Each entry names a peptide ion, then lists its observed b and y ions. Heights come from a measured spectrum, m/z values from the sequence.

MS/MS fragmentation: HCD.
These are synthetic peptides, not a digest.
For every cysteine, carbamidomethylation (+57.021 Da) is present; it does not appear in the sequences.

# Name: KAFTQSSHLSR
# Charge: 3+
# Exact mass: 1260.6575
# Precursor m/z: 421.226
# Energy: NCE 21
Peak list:
- 175.119 (int. 2) y(1)
- 200.139 (int. 4) b(2)
- 256.651 (int. 9) y(4)++
- 262.151 (int. 7) y(2)
- 300.167 (int. 4) y(5)++
- 343.683 (int. 3) y(6)++
- 347.208 (int. 2) b(3)
- 375.235 (int. 15) y(3)
- 407.712 (int. 5) y(7)++
- 444.222 (int. 6) b(8)++
- 458.236 (int. 20) y(8)++
- 512.294 (int. 12) y(4)
- 531.770 (int. 59) y(9)++
- 567.289 (int. 100) y(10)++
- 576.314 (int. 2) b(5)
- 599.326 (int. 8) y(5)
- 686.358 (int. 12) y(6)
- 750.378 (int. 3) b(7)
- 814.417 (int. 5) y(7)
- 915.464 (int. 5) y(8)
END

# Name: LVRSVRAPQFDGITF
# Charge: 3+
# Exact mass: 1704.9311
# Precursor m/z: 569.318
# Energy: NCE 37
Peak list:
- 166.086 (int. 69) y(1)
- 213.160 (int. 2) b(2)
- 267.134 (int. 35) y(2)
- 356.235 (int. 2) b(6)++
- 369.261 (int. 3) b(3)
- 391.753 (int. 1) b(7)++
- 440.280 (int. 2) b(8)++
- 504.309 (int. 6) b(9)++
- 577.843 (int. 3) b(10)++
- 635.357 (int. 90) b(11)++
- 663.867 (int. 100) b(12)++
- 711.462 (int. 1) b(6)
- 720.410 (int. 27) b(13)++
- 770.933 (int. 9) b(14)++
END

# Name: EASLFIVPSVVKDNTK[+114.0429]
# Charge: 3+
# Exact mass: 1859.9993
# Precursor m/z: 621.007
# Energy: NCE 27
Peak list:
- 201.087 (int. 6) b(2)
- 261.156 (int. 23) y(1)
- 288.119 (int. 7) b(3)
- 362.203 (int. 3) y(2)
- 401.203 (int. 2) b(4)
- 548.271 (int. 4) b(5)
- 551.299 (int. 100) y(9)++
- 591.273 (int. 2) y(4)
- 600.833 (int. 35) y(10)++
- 657.375 (int. 7) y(11)++
- 661.356 (int. 4) b(6)
- 719.368 (int. 6) y(5)
- 730.909 (int. 13) y(12)++
- 760.424 (int. 1) b(7)
- 818.437 (int. 9) y(6)
- 830.967 (int. 2) y(14)++
- 1004.537 (int. 7) y(8)
- 1101.590 (int. 50) y(9)
- 1200.658 (int. 4) y(10)
END

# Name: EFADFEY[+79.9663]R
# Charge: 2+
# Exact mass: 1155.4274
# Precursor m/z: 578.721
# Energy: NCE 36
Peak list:
- 175.119 (int. 20) y(1)
- 277.118 (int. 20) b(2)
- 347.633 (int. 10) y(4)++
- 418.149 (int. 63) y(2)
- 463.182 (int. 1) b(4)
- 547.191 (int. 53) y(3)
- 694.260 (int. 100) y(4)
- 809.287 (int. 65) y(5)
- 880.324 (int. 64) y(6)
- 1027.392 (int. 2) y(7)
END

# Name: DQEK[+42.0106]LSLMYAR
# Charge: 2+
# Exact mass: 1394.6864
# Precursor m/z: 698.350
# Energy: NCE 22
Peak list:
- 175.119 (int. 8) y(1)
- 244.093 (int. 31) b(2)
- 246.156 (int. 19) y(2)
- 373.135 (int. 17) b(3)
- 409.219 (int. 33) y(3)
- 512.286 (int. 2) y(8)++
- 540.260 (int. 35) y(4)
- 543.241 (int. 43) b(4)
- 576.808 (int. 26) y(9)++
- 640.837 (int. 4) y(10)++
- 653.344 (int. 21) y(5)
- 656.325 (int. 36) b(5)
- 740.376 (int. 100) y(6)
- 743.357 (int. 9) b(6)
- 853.460 (int. 69) y(7)
- 856.441 (int. 7) b(7)
- 987.482 (int. 12) b(8)
- 1023.566 (int. 35) y(8)
- 1150.545 (int. 6) b(9)
- 1152.608 (int. 35) y(9)
- 1221.582 (int. 3) b(10)
END

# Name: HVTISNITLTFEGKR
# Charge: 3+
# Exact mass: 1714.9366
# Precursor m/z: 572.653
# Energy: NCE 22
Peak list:
- 175.119 (int. 5) y(1)
- 237.135 (int. 47) b(2)
- 338.182 (int. 4) b(3)
- 360.235 (int. 7) y(3)
- 369.201 (int. 11) y(6)++
- 383.216 (int. 7) b(7)++
- 425.743 (int. 13) y(7)++
- 433.740 (int. 24) b(8)++
- 451.266 (int. 2) b(4)
- 476.267 (int. 16) y(8)++
- 489.278 (int. 13) y(4)
- 490.282 (int. 4) b(9)++
- 532.809 (int. 4) y(9)++
- 540.806 (int. 15) b(10)++
- 589.830 (int. 2) y(10)++
- 633.346 (int. 9) y(11)++
- 636.346 (int. 25) y(5)
- 652.341 (int. 33) b(6)
- 689.888 (int. 7) y(12)++
- 737.394 (int. 42) y(6)
- 740.412 (int. 100) y(13)++
- 765.425 (int. 15) b(7)
- 789.946 (int. 24) y(14)++
- 850.478 (int. 22) y(7)
- 866.473 (int. 9) b(8)
- 951.526 (int. 18) y(8)
- 979.557 (int. 4) b(9)
END